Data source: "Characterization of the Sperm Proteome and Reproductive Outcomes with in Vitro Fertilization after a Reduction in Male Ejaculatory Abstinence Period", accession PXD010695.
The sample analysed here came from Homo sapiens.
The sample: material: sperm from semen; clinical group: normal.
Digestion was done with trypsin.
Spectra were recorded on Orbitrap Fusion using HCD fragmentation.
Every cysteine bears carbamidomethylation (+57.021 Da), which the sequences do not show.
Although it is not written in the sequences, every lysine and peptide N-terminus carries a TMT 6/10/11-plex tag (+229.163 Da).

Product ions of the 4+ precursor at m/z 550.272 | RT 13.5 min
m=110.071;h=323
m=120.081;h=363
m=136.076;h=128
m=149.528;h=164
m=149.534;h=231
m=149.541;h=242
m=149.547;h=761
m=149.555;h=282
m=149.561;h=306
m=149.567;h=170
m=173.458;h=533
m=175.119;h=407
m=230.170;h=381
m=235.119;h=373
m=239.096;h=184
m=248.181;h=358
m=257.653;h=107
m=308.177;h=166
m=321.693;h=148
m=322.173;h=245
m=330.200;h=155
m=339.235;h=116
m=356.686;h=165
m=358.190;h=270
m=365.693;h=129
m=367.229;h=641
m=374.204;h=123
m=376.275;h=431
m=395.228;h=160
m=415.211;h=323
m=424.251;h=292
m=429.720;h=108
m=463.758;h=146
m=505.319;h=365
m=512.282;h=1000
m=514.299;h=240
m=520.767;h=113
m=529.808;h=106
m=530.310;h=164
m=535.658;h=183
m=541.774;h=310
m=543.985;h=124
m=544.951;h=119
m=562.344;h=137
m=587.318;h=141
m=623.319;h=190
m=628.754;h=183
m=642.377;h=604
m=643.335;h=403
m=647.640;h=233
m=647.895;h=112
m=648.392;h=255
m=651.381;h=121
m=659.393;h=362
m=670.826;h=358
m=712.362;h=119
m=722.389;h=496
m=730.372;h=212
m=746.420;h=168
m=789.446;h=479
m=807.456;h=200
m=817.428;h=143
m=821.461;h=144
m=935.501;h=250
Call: HFESQSDDPHFHEK
Confidence in the match: secure
Molecular formula: C92[13C]8H142N24[15N]2O30
Monoisotopic mass: 2197.0594 Da
Share of listed intensity explained: 45%
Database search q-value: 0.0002
Observed mass: 2197.059 Da
Stretches of unproven order: S6-D8
Annotated peaks: y_1 376.275; y_2 505.319; y_3 642.377; y_3^2 321.693; y_4 789.446; y_4^2 395.228; y_5^2 463.758; y_6^2 512.282; y_9^2 670.826; b_1 367.229; b_2 514.299; b_2^2 257.653; b_3 643.335; b_3^2 322.173; b_4 730.372; b_4^2 365.693; b_5^2 429.720; b_4-18 712.362; b_4-18^2 356.686; a_1 339.235; int(PH) 235.119; immonium H 110.071; immonium F 120.081; whole tag 230.170